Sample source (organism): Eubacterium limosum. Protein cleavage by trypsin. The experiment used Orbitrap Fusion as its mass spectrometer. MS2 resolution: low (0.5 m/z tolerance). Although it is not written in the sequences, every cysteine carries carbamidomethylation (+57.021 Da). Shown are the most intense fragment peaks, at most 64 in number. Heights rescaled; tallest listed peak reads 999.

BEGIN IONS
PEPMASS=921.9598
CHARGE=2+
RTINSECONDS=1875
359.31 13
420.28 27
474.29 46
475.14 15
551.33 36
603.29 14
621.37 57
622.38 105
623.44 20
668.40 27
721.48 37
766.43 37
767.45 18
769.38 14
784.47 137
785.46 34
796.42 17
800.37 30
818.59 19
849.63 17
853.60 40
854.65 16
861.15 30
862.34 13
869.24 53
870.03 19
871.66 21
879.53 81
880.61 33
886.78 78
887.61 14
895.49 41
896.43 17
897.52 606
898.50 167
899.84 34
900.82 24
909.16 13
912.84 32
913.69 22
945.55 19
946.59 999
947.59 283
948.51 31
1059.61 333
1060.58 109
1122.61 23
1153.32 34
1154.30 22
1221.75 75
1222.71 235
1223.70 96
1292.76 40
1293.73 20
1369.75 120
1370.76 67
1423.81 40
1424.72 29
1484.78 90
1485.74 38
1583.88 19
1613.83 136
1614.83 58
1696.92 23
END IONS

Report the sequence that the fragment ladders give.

The 2+ precursor at m/z 921.9598 corresponds to a neutral mass of 1841.905 Da.

y-ion ladder, read starting at the C-terminus, from H2O plus a proton (19.018):
y? 420.28: +401.26 = a stretch that the mass alone does not identify
y? 551.33: +131.05 = M
y? 622.38: +71.05 = A
y? 721.48: +99.10 = V
y? 946.59: +225.11 = maybe K/Q + P; order not shown
y? 1059.61: +113.02 = L/I
y? 1222.71: +163.10 = Y
y? 1369.75: +147.04 = F
y? 1484.78: +115.03 = D
y? 1613.83: +129.05 = E
Between the last y ion and the whole peptide (MH+): 229.08 = maybe D + N, or K/Q + T; order not shown

b ions, from the N-terminus, starting at a proton (1.007):
b? 359.31: +358.30 = a stretch that the mass alone does not identify
b? 474.29: +114.98 = D
b? 621.37: +147.08 = F
b? 784.47: +163.10 = Y
b? 897.52: +113.05 = L/I
b? 1122.61: +225.09 = maybe K/Q + P; order not shown
b? 1221.75: +99.14 = V
b? 1292.76: +71.01 = A
b? 1423.81: +131.05 = M
b? 1583.88: +160.07 = C(+57.02)
b? 1696.92: +113.04 = L/I
From the final b ion to the whole peptide (MH+ minus water): 127.98 = K/Q

That gives {229.08}EDFYL{225.09}VAMCL(K/Q); these steps do not settle the rest. Any L could be I.

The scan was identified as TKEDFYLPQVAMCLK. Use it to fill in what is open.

229.08 = TK (calculated 229.143)
225.09 = PQ (calculated 225.111)
The whole peptide comes to 1841.906 Da, against 1841.905 measured.

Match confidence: secure
What each peak is:
* 420.28 = y3 +CLK
* 551.33 = y4 +M
* 622.38 = y5 +A
* 721.48 = y6 +V
* 946.59 = y8 +PQ
* 1059.61 = y9 +L
* 1222.71 = y10 +Y
* 1369.75 = y11 +F
* 1484.78 = y12 +D
* 1613.83 = y13 +E
* 871.66 = y14²⁺ +K
* 359.31 = b3 +TKE
* 474.29 = b4 +D
* 621.37 = b5 +F
* 784.47 = b6 +Y
* 897.52 = b7 +L
* 1122.61 = b9 +PQ
* 1221.75 = b10 +V
* 1292.76 = b11 +A
* 1423.81 = b12 +M
* 1583.88 = b13 +C
* 1696.92 = b14 +L
* 766.43 = b6-H2O
* 879.53 = b7-H2O
* 475.14 = b4 M+1
* 623.44 = y5 M+1
* 785.46 = b6 M+1
* 898.50 = b7 M+1
* 947.59 = y8 M+1
* 1060.58 = y9 M+1
* 1223.70 = y10 M+1
* 1293.73 = b11 M+1
* 1370.76 = y11 M+1
* 1424.72 = b12 M+1
* 1485.74 = y12 M+1
* 1614.83 = y13 M+1